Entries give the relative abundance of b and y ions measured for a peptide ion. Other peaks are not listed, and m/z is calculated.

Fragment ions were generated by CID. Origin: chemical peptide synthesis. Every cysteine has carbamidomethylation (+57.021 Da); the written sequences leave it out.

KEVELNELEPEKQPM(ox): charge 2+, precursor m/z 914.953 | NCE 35
263.106 ... 64 = y_2
357.213 ... 64 = b_3
486.256 ... 129 = b_4
519.260 ... 64 = y_4
591.306 ... 97 = b_10^2+
599.340 ... 258 = b_5
672.329 ... 97 = y_11^2+
713.383 ... 226 = b_6
719.875 ... 64 = b_12^2+
736.851 ... 32 = y_12^2+
745.355 ... 516 = y_6
783.904 ... 870 = b_13^2+
786.385 ... 64 = y_13^2+
832.430 ... 64 = b_14^2+
842.425 ... 612 = b_7
850.906 ... 226 = y_14^2+
874.398 ... 999 = y_7
955.509 ... 193 = b_8
987.482 ... 161 = y_8
1084.552 ... 677 = b_9
1116.524 ... 64 = y_9
1230.567 ... 226 = y_10
1310.647 ... 97 = b_11
1343.651 ... 161 = y_11
1438.742 ... 226 = b_12
1472.694 ... 64 = y_12
1566.801 ... 354 = b_13
1571.762 ... 32 = y_13

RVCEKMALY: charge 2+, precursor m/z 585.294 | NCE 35
182.081 ... 150 = y_1
256.177 ... 70 = b_2
295.165 ... 180 = y_2
337.176 ... 20 = b_5^2+
366.202 ... 30 = y_3
402.696 ... 80 = b_6^2+
416.207 ... 160 = b_3
438.215 ... 240 = b_7^2+
494.757 ... 999 = b_8^2+
497.243 ... 40 = y_4
507.243 ... 10 = y_8^2+
545.250 ... 400 = b_4
625.338 ... 50 = y_5
673.345 ... 350 = b_5
754.380 ... 10 = y_6
804.385 ... 260 = b_6
875.423 ... 430 = b_7
988.507 ... 320 = b_8
1013.479 ... 10 = y_8

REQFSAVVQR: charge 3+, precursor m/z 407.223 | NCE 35
175.119 ... 254 = y_1
201.627 ... 182 = y_3^2+
251.161 ... 272 = y_4^2+
281.143 ... 54 = b_4^2+
286.151 ... 54 = b_2
286.679 ... 200 = y_5^2+
303.178 ... 309 = y_2
324.659 ... 436 = b_5^2+
330.195 ... 164 = y_6^2+
360.177 ... 327 = b_6^2+
402.246 ... 999 = y_3
403.730 ... 91 = y_7^2+
414.210 ... 73 = b_3
459.246 ... 400 = b_8^2+
467.759 ... 36 = y_8^2+
501.314 ... 527 = y_4
523.275 ... 327 = b_9^2+
561.278 ... 145 = b_4
572.352 ... 327 = y_5
648.310 ... 145 = b_5
659.383 ... 54 = y_6
719.347 ... 545 = b_6
818.416 ... 91 = b_7

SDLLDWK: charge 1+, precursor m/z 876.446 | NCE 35
316.150 ... 150 = b_3
333.192 ... 579 = y_2
429.234 ... 110 = b_4
448.219 ... 200 = y_3
544.261 ... 190 = b_5
561.303 ... 90 = y_4
674.387 ... 999 = y_5
730.341 ... 310 = b_6
789.414 ... 10 = y_6

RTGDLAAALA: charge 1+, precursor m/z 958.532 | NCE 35
315.178 ... 20 = b_3
430.204 ... 999 = b_4
529.334 ... 30 = y_6
543.289 ... 80 = b_5
614.326 ... 70 = b_6
685.363 ... 120 = b_7
756.400 ... 220 = b_8
802.430 ... 10 = y_9
869.484 ... 519 = b_9